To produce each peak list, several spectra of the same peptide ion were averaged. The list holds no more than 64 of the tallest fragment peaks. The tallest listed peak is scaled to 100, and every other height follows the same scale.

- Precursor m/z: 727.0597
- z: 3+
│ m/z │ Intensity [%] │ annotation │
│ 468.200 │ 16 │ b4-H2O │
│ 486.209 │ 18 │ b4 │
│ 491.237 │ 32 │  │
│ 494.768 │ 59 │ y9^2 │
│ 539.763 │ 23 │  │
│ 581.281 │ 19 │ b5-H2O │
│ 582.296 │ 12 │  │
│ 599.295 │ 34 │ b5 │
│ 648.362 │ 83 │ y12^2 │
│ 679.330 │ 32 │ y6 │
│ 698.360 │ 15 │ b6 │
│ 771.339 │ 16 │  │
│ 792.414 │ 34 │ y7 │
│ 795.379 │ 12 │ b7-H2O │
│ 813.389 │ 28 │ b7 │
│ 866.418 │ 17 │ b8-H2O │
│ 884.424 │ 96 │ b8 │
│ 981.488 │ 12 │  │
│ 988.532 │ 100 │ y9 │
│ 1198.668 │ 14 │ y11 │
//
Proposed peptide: EIQDIVDAPPLPVLSFSPNK (very likely)
Chemical formula: C100H159N23O31; Monoisotopic mass: 2178.1572 Da; Matched intensity: 86%; Backbone bonds with an ion: 9 of 19

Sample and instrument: Sample: Zea mays. The peptide ions were fragmented by CID.